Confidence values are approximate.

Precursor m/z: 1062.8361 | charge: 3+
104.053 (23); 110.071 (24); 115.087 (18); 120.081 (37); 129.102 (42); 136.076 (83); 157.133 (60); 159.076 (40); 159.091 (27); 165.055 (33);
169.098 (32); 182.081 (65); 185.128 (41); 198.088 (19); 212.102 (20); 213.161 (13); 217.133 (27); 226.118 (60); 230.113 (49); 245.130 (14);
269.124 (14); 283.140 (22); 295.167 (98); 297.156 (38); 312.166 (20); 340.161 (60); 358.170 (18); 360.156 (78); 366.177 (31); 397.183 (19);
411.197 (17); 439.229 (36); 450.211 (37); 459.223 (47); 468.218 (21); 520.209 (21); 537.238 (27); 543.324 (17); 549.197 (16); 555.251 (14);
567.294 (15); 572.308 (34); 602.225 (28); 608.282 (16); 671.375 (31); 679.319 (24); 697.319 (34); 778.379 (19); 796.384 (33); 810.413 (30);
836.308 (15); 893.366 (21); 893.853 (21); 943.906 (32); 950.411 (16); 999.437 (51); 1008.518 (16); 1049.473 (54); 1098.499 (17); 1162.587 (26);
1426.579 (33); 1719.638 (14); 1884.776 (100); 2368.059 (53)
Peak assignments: 104.053 imm. M | 120.081 imm. F | 136.076 imm. Y | 182.081 y1 | 212.102 internal-GGP | 226.118 internal-GPA | 230.113 internal-ASA | 269.124 internal-GGGP | 283.140 internal-GGPA | 295.167 y2 | 297.156 internal-PAGA | 360.156 internal-PFD | 459.223 internal-PFDV | 549.197 b6 | 572.308 internal-PFDVL | 602.225 b7-H2O | 671.375 internal-PFDVLV | 836.308 b9 | 893.366 b17²⁺ | 999.437 b19²⁺ | 1098.499 b21²⁺ | 1426.579 b14 | 1884.776 b18
Proposed sequence: MGSGTDASEFADKEPFDVLVVGGGPAGASAAIY (fairly confident)
Formula: C140H212N34O49S | Monoisotopic mass: 3185.4863 Da | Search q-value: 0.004 | Species: Bacillus subtilis | Measured neutral mass: 3185.486 Da | Specificity: one end was not made by the enzyme | Residues the ladder does not order: M1-D6, A7-E9, F10-E14, P15-D17, G22-A31

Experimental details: The sample was taken from Bacillus subtilis subsp. subtilis str. 168. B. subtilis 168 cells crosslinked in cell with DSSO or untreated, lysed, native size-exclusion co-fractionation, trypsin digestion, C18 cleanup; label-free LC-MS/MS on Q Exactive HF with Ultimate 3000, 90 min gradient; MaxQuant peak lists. Conditions of this sample: strain: 168. Digestion of the proteins employed trypsin.